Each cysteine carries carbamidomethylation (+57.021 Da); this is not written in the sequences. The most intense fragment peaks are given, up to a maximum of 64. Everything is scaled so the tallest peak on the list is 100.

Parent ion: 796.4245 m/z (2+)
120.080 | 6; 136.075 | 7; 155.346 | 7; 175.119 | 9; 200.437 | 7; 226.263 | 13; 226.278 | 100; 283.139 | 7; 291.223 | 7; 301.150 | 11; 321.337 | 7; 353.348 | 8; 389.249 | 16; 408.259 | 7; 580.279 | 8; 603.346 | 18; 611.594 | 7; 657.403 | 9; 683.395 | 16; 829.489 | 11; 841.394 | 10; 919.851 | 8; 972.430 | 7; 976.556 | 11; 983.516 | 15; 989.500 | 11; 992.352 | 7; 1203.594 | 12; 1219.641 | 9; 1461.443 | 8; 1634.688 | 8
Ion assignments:
  175.12 y(1)+
  389.25 y(3)+
  603.35 y(5)+
  683.40 y(12)++
  983.52 y(9)+
  989.50 b(9)+
  1203.59 b(11)+
Interpretation: [Gln->pyro-Glu]-QDLLRPAPDVDITR
Confidence: 90%
Elemental formula: C69H114N20O23; Calculated mass: 1590.8366 Da; Precursor mass error: -1.3 ppm; Intensity explained: 25%; Cleavages seen: 5 of 13; From protein: Uncharacterized protein (CHLRE_04g228750v5, A8ITD3); Location: 110-123; Protein's organism: Chlamydomonas reinhardtii; Measured neutral mass: 1590.834 Da

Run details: Species listed for the study: Synechocystis sp. PCC 6803 and Chlamydomonas reinhardtii. The proteins were cleaved with trypsin. Acquired with HCD fragmentation.